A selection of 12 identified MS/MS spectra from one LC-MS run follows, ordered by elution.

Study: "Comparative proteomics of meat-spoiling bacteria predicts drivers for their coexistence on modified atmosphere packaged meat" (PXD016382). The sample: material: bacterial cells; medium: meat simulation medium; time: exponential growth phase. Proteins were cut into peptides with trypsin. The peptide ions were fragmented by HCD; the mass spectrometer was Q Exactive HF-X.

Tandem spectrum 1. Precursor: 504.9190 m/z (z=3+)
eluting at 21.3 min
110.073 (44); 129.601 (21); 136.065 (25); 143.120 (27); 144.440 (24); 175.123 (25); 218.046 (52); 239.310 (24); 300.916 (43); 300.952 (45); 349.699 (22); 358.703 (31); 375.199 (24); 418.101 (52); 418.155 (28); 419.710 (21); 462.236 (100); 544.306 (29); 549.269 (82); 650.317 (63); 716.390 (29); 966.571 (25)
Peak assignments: 110.073: immonium H, 143.120: a_2, 175.123: y_1, 358.703: b_7++, 375.199: y_3, 462.236: y_4, 544.306: b_5, 549.269: y_5, 650.317: y_6, 716.390: b_7
Peptide matches:
1. GIHHVTAM(ox)TSSAER 90%
Modified residues: oxidation on M8
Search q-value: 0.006
Protein: Ring-cleaving dioxygenase (RAK27_01430, A0AAW9JY90)
Location: 6-19
Organism: Carnobacterium maltaromaticum

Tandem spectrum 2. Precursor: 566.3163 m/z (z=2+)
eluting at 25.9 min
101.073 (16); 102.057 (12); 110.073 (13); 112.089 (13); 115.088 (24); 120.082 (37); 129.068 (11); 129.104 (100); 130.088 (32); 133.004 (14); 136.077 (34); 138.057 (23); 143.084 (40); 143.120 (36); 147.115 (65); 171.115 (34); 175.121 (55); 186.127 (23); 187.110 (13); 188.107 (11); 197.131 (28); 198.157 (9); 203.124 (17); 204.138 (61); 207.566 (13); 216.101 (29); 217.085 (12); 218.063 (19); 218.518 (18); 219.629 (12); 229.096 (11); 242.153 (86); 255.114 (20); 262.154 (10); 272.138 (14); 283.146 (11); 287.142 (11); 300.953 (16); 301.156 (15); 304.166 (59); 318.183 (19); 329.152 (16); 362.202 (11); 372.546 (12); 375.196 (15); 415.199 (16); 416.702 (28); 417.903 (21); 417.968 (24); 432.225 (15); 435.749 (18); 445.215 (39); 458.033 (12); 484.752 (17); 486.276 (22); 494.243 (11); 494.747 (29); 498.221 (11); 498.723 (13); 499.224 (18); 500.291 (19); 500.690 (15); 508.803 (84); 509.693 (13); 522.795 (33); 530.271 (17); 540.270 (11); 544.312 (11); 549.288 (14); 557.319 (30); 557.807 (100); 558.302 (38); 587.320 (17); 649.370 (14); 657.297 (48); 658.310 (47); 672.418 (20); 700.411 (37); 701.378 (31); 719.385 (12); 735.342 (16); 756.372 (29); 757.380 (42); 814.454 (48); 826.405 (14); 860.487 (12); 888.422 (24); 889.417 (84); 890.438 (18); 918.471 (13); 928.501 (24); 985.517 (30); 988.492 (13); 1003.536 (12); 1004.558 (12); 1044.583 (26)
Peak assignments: 112.089: immonium R-NH3, 129.104: y_1-H2O, 130.088: y_1-NH3, 147.115: y_1, 186.127: y_2-H2O, 187.110: y_2-NH3, 204.138: y_2, 255.114: b_2-NH3, 272.138: b_2, 301.156: y_3-NH3, 318.183: y_3, 415.199: y_4-NH3, 432.225: y_4, 484.752: b_9-NH3++, 486.276: b_4, 500.291: y_9-NH3++, 508.803: y_9++, 557.319: precursor-H2O++, 557.807: precursor-NH3++, 587.320: b_5, 672.418: a_6, 700.411: b_6, 814.454: b_7, 860.487: y_8, 928.501: b_8, 985.517: b_9
Peptide matches:
1. DRITTINNGK 99%
Modified residues: none
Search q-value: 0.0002

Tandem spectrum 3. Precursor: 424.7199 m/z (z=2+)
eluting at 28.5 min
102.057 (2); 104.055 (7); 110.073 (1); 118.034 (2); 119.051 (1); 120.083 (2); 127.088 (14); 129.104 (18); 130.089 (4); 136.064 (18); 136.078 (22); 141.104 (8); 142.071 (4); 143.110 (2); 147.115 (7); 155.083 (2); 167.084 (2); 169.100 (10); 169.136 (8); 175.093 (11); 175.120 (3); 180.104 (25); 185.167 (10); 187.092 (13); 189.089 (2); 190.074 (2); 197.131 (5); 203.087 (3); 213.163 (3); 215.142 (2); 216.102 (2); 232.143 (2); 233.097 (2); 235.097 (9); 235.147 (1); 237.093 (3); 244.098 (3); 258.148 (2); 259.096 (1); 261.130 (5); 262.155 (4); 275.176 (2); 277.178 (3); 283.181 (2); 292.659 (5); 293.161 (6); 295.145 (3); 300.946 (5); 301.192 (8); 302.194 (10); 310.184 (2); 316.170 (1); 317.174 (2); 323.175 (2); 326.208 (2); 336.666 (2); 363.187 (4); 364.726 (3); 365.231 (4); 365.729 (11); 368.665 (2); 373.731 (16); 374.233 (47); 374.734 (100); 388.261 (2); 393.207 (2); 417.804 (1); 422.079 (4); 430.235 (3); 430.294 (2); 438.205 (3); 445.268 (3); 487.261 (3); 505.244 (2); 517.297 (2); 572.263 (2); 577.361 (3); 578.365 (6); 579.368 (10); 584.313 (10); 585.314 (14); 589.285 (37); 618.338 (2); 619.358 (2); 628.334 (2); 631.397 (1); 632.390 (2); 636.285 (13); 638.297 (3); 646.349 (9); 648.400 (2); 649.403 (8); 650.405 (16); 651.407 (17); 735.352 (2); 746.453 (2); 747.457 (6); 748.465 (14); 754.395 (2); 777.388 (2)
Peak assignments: 102.057: immonium E, 104.055: immonium M, 129.104: y_1-H2O, 130.089: y_1-NH3, 147.115: y_1, 175.093: a_2, 203.087: b_2, 258.148: y_2-NH3, 275.176: y_2, 388.261: y_3, 517.297: y_4, 628.334: y_5-H2O, 646.349: y_5, 777.388: y_6
Peptide matches:
1. AMEELQK 90%
Modified residues: none
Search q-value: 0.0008

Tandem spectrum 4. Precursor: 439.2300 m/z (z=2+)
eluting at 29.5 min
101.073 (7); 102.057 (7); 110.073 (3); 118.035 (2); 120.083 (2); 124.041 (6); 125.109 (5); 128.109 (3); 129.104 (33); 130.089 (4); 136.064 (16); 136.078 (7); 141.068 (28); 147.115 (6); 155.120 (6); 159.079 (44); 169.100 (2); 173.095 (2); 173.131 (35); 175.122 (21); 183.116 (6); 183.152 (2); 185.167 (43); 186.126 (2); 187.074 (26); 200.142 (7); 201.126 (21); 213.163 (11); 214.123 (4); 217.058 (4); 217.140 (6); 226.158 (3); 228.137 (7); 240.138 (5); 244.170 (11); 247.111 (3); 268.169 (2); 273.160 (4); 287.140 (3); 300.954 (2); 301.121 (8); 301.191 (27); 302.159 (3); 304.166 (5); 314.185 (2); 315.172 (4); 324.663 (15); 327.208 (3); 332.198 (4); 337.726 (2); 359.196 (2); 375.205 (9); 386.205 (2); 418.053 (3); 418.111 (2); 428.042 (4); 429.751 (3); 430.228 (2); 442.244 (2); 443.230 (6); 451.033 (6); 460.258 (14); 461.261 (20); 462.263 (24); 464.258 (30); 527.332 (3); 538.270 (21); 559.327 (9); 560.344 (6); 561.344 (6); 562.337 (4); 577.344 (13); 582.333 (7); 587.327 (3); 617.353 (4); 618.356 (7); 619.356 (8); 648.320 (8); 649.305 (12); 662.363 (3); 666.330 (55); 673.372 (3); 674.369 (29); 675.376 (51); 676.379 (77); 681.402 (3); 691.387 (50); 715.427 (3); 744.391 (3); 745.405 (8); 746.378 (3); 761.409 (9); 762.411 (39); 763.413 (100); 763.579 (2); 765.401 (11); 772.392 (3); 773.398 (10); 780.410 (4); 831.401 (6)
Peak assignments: 102.057: immonium E, 129.104: y_1-H2O, 130.089: y_1-NH3, 136.078: immonium Y, 147.115: y_1, 159.079: a_2, 187.074: b_2, 226.158: y_2-H2O, 244.170: y_2, 301.121: b_3, 301.191: y_3, 430.228: precursor-H2O++, 464.258: y_4, 577.344: y_5, 691.387: y_6
Peptide matches:
1. GENIYGPK 99%
Modified residues: none
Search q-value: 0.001
Protein: Phosphate ABC transporter ATP-binding protein PstB (pstB, A0AAW9K905)
Location: 73-80
Organism: Carnobacterium maltaromaticum

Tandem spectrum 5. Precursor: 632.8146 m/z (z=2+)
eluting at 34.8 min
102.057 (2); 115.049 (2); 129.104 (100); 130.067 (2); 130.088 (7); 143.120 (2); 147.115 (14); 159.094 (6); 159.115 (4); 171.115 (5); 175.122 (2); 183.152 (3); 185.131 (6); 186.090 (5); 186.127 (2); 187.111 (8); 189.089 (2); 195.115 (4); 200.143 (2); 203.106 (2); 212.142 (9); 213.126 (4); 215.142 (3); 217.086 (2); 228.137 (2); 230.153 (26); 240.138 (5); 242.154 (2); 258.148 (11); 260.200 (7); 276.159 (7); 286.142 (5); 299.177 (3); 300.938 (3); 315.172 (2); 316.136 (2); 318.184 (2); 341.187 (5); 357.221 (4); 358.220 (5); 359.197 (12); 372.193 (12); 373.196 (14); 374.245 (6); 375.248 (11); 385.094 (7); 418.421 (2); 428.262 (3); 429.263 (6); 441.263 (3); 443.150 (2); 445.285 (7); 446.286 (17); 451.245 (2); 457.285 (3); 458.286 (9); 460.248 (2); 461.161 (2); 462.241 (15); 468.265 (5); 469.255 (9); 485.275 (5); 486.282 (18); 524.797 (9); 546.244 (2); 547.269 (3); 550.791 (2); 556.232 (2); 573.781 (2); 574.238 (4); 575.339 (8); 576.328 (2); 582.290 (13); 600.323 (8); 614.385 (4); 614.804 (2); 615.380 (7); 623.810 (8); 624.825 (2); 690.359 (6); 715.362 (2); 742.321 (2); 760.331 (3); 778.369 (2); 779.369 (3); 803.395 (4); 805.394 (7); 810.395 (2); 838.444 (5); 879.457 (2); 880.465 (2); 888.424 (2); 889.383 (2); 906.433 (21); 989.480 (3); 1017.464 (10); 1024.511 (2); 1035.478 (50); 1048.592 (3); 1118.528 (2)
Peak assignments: 102.057: immonium E, 129.104: y_1-H2O, 130.088: y_1-NH3, 147.115: y_1, 159.094: immonium W, 212.142: b_2-H2O, 213.126: b_2-NH3, 230.153: b_2, 258.148: y_2-H2O, 276.159: y_2, 341.187: b_3-H2O, 359.197: b_3, 460.248: b_4, 461.161: int. ETDD, 462.241: y_3, 573.781: y_9-NH3++, 582.290: y_9++, 623.810: precursor-H2O++, 690.359: y_5, 803.395: b_7, 888.424: y_7-H2O, 906.433: y_7, 989.480: b_8, 1017.464: y_8-H2O, 1035.478: y_8
Peptide matches:
1. TKETDDIWEK 99%
Modified residues: none
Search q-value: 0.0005

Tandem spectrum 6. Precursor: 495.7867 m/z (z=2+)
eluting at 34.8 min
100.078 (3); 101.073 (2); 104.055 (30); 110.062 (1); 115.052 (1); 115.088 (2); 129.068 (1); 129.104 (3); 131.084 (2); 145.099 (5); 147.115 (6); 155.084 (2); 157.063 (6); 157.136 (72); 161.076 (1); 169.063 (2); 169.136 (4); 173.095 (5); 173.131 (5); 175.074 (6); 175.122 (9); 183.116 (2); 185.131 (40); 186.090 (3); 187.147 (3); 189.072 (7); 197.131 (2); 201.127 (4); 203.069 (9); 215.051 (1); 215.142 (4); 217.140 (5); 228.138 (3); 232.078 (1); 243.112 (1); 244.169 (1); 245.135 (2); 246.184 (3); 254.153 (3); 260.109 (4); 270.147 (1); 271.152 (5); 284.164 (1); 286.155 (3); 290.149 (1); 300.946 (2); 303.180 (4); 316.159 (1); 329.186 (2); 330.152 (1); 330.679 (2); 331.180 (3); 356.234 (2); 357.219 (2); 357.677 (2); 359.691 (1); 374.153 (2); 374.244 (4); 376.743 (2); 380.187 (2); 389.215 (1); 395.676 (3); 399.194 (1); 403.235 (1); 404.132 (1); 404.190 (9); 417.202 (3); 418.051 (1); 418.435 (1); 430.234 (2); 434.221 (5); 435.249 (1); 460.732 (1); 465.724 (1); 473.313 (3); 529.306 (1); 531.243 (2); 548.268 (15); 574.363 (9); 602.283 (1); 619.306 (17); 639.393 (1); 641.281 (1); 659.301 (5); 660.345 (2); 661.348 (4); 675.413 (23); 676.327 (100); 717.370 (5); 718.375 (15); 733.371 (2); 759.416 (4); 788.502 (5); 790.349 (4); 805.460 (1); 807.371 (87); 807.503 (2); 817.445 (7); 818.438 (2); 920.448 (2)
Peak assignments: 101.073: immonium Q, 129.104: y_1-H2O, 147.115: y_1, 175.074: a_2, 203.069: b_2, 246.184: y_2, 316.159: b_3, 356.234: y_3-H2O, 357.219: y_3-NH3, 374.244: y_3, 399.194: b_4-H2O, 417.202: b_4, 473.313: y_4, 574.363: y_5, 675.413: y_6, 788.502: y_7
Peptide matches:
1. SDITTVQVK 90%
Modified residues: none
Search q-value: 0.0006
Protein: Phosphate/phosphite/phosphonate ABC transporter substrate-binding protein (RAK27_07230, A0AAW9JT57)
Location: 189-197
Organism: Carnobacterium maltaromaticum

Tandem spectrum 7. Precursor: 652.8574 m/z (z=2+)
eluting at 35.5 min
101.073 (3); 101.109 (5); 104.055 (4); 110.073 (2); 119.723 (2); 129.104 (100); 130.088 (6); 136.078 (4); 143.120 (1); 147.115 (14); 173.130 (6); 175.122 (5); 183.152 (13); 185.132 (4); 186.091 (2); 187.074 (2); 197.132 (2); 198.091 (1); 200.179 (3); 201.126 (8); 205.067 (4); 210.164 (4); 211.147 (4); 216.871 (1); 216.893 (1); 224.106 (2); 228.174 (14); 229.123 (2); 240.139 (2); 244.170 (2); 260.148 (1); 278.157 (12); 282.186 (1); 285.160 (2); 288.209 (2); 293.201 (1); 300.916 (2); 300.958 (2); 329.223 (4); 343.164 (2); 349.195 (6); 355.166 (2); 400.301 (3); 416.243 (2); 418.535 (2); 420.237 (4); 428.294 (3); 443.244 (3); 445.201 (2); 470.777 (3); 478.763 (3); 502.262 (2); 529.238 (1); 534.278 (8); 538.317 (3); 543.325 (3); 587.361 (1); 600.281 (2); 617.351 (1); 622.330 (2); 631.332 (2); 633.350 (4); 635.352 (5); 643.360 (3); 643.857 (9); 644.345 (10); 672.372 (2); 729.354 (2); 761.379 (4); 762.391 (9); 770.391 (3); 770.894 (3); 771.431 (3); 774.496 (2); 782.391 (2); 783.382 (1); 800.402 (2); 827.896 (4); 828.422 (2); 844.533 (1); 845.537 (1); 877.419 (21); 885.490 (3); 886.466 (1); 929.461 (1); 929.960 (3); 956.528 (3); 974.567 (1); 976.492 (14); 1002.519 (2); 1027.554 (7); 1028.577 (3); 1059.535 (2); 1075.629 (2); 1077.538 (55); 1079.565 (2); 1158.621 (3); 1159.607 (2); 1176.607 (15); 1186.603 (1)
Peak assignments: 101.109: a_1, 104.055: immonium M, 129.104: y_1-H2O, 130.088: y_1-NH3, 147.115: y_1, 173.130: int. VT-CO, 186.091: int. NA, 200.179: a_2, 201.126: int. VT, 210.164: b_2-H2O, 211.147: b_2-NH3, 228.174: b_2, 229.123: int. EV, 260.148: y_2-H2O, 278.157: y_2, 285.160: int. VNA, 329.223: b_3, 343.164: int. EVN, 349.195: y_3, 400.301: a_4, 420.237: y_4, 428.294: b_4, 443.244: b_8++, 445.201: int. TVDE, 478.763: b_9++, 534.278: y_5, 543.325: b_5, 633.350: y_6, 643.857: precursor-H2O++, 644.345: precursor-NH3++, 672.372: b_6, 762.391: y_7, 771.431: b_7, 877.419: y_8, 956.528: b_9, 976.492: y_9, 1027.554: b_10, 1059.535: y_10-H2O, 1077.538: y_10, 1176.607: y_11
Peptide matches:
1. KVTVDEVNAAMK 99%
Modified residues: none
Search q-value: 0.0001
Protein: Glyceraldehyde-3-phosphate dehydrogenase (gap, A0AAW9JVP1)
Location: 252-263
Organism: Carnobacterium maltaromaticum

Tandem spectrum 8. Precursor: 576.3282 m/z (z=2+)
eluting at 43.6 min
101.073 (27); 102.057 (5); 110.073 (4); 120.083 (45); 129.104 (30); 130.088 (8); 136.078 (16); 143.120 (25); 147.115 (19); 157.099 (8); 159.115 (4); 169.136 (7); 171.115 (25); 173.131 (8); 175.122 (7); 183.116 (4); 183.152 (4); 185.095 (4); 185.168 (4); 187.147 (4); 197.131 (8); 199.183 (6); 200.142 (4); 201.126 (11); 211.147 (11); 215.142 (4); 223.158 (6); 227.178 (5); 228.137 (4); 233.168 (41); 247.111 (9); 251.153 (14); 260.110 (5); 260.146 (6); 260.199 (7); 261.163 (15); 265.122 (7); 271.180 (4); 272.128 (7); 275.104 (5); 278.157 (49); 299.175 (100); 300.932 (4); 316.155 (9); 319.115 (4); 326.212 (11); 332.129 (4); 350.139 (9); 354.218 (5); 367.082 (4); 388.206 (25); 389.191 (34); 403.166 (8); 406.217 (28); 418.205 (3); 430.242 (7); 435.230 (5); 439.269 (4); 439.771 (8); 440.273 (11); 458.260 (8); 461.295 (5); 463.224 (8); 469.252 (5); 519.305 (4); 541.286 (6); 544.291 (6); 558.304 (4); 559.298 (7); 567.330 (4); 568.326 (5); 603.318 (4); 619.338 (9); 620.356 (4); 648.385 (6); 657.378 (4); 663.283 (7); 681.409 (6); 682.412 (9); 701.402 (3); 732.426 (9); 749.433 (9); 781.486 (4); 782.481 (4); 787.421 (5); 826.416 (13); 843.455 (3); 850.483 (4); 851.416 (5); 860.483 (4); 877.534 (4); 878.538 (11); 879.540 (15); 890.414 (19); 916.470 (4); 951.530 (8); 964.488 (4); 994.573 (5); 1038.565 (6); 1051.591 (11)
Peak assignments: 129.104: y_1-H2O, 130.088: y_1-NH3, 147.115: y_1, 173.131: a_2, 183.116: b_2-H2O, 201.126: b_2, 260.199: y_2, 648.385: y_6, 749.433: y_7, 850.483: y_8, 951.530: y_9, 1038.565: y_10
Peptide matches:
1. LSTTTGSIMLK 90%
Modified residues: none
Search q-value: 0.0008
Protein: Daptomycin-sensing surface protein LiaX (liaX, A0AAW9JQL8)
Location: 515-525
Organism: Carnobacterium maltaromaticum

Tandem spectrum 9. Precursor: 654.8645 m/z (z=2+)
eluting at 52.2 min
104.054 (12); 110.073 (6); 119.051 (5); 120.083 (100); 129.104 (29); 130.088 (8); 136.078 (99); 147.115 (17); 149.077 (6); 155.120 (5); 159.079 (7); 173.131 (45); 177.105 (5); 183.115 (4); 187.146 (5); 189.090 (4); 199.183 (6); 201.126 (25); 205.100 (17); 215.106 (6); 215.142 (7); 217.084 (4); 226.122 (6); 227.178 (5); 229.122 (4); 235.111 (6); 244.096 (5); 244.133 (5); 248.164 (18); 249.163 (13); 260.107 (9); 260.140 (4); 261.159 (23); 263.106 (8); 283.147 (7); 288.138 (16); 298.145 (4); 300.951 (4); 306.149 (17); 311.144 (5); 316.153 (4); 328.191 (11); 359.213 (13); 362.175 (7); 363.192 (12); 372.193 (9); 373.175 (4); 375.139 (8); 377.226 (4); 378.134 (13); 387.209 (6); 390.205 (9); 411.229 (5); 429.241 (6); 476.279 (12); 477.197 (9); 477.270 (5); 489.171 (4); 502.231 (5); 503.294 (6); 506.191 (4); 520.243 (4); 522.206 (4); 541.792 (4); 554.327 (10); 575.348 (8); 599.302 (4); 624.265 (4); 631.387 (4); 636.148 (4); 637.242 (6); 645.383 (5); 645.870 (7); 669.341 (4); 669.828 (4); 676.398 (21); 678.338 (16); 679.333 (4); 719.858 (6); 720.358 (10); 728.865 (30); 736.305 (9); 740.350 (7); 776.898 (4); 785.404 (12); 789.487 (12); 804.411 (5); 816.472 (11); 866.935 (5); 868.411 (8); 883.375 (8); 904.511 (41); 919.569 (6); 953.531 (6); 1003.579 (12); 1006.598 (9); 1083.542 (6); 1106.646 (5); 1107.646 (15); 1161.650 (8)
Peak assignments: 120.083: immonium F, 129.104: y_1-H2O, 130.088: y_1-NH3, 147.115: y_1, 177.105: a_2, 205.100: b_2, 248.164: y_2, 288.138: b_3-H2O, 298.145: int. TVD-H2O, 306.149: b_3, 316.153: int. TVD, 328.191: int. VDI, 363.192: y_3, 373.175: int. GTVD, 387.209: b_4-H2O, 429.241: int. TVDI, 476.279: y_4, 520.243: b_5, 575.348: y_5, 676.398: y_6, 789.487: y_7, 904.511: y_8, 1003.579: y_9, 1161.650: y_11
Peptide matches:
1. FGTVDITVIDTK 99%
Modified residues: none
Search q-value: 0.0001
Protein: DegV family protein (RAK27_17115, A0AAW9K973)
Location: 111-122
Organism: Carnobacterium maltaromaticum

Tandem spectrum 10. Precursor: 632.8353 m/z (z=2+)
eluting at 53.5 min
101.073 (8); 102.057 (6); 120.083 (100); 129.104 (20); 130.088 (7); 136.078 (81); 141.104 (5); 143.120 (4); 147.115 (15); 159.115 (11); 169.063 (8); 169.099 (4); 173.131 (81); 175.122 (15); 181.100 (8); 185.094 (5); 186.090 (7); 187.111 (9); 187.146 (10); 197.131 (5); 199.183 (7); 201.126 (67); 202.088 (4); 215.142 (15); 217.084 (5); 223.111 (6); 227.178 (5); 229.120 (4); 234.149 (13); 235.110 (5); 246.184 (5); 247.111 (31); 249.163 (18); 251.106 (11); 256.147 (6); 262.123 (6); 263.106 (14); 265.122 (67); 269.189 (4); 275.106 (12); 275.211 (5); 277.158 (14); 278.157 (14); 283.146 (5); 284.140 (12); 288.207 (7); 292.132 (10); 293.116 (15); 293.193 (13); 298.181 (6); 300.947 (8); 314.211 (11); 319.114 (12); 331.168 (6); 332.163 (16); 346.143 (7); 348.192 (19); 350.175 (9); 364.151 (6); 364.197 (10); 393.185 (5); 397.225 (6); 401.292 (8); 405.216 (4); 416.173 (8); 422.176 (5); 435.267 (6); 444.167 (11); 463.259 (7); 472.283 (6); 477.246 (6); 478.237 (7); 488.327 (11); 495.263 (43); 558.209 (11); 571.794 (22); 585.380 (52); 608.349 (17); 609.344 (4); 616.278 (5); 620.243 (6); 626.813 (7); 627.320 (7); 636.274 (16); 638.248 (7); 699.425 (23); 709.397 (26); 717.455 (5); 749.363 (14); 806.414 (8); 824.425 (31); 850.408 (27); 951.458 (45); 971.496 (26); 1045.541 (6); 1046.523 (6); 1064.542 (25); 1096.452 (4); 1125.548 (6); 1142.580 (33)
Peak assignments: 102.057: immonium E, 129.104: y_1-H2O, 130.088: y_1-NH3, 147.115: y_1, 173.131: a_2, 201.126: b_2, 278.157: y_2, 314.211: b_3, 393.185: y_3, 636.274: y_5, 749.363: y_6, 850.408: y_7, 951.458: y_8, 1046.523: y_9-H2O, 1064.542: y_9
Peptide matches:
1. SLLTTLNEDMK 99%
Modified residues: none
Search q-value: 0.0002

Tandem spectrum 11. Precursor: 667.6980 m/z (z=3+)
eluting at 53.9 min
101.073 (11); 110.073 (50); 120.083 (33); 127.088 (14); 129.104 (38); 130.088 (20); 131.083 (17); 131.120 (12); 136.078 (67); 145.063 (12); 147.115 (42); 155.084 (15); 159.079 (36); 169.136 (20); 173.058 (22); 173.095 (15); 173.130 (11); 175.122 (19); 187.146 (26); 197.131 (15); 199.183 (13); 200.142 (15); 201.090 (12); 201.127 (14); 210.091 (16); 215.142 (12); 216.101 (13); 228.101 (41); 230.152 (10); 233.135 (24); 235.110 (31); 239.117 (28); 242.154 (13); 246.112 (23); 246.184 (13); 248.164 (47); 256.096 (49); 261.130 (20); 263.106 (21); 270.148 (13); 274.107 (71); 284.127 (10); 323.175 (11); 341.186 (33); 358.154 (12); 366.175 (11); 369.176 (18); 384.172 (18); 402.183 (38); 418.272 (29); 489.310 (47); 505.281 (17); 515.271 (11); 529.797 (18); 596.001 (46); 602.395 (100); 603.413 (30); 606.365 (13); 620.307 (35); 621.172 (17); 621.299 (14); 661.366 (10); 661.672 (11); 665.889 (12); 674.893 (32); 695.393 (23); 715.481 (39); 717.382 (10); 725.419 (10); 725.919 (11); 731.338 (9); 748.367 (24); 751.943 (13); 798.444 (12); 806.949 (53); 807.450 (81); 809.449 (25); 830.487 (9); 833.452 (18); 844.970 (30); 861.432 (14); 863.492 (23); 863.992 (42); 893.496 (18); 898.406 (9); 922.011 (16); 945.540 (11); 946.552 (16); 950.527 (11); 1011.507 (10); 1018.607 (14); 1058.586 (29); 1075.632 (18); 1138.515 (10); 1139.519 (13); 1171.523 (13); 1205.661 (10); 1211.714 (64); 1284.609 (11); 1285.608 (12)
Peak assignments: 120.083: immonium F, 129.104: y_1-H2O, 130.088: y_1-NH3, 131.083: a_2, 147.115: y_1, 159.079: b_2, 216.101: b_3, 246.184: y_2, 529.797: y_9++, 596.001: y_16+++, 695.393: y_12++, 751.943: y_13++, 809.449: y_14++, 844.970: y_15++, 893.496: y_16++, 922.011: y_17++, 950.527: y_18++, 1058.586: y_9, 1205.661: y_10
Peptide matches:
1. TGGPADILAFPKTEDEIVK 99%
Modified residues: none
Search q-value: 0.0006
Protein: UDP-N-acetylenolpyruvoylglucosamine reductase (murB, A0AAW9K6B5)
Location: 29-47
Organism: Carnobacterium maltaromaticum
Likely also present: DGTIYTHPDGNLILAGITK/3 at m/z 667.03, with 173.058: b_2, 248.164: y_2, 274.107: b_3, 418.272: y_4, 489.310: y_5, 602.395: y_6, 715.481: y_7, 1171.523: b_11, 1211.714: y_12, 1284.609: b_12

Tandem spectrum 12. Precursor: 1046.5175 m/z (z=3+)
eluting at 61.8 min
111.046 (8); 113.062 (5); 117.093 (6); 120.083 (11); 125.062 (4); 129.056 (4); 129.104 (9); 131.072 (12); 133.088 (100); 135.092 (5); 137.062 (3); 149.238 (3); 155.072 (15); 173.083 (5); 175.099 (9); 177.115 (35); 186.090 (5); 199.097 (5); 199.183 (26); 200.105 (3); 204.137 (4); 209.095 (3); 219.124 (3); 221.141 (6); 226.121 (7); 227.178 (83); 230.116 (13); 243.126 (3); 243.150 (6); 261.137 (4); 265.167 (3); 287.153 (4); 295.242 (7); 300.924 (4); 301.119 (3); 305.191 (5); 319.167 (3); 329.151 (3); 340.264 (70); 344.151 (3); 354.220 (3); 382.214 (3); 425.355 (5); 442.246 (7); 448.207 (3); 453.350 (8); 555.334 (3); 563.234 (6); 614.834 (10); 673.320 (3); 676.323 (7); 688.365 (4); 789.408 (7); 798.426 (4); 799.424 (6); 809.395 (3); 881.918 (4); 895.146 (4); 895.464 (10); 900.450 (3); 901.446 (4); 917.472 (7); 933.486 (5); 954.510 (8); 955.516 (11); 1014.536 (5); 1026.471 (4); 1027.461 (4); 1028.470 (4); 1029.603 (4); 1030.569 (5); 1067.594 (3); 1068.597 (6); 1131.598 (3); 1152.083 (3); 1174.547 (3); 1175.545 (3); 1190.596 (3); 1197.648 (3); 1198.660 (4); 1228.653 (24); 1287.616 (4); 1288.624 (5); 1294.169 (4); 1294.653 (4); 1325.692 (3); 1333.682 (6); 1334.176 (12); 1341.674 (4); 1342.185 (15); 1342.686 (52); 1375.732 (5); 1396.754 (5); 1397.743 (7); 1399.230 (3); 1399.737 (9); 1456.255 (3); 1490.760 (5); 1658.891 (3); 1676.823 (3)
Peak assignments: 120.083: immonium F, 129.104: y_1-H2O, 204.137: y_2, 226.121: b_2-NH3, 243.150: b_2, 319.167: y_3, 448.207: y_4, 563.234: y_5, 614.834: y_11++, 673.320: b_12-H2O++, 676.323: y_6, 688.365: y_12++, 789.408: y_7, 881.918: b_16++, 900.450: y_8-NH3, 901.446: b_8, 917.472: y_8, 1014.536: b_9, 1030.569: y_9, 1131.598: y_10, 1228.653: y_11, 1375.732: y_12, 1490.760: y_13
Peptide matches:
1. NKPIDFDALM(ox)DSVNADFPTIQILDEDGK 90%
Modified residues: oxidation on M10
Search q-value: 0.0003
Protein: Pyruvate dehydrogenase E1 component subunit alpha (pdhA, A0AAW9K911)
Location: 6-33
Organism: Carnobacterium maltaromaticum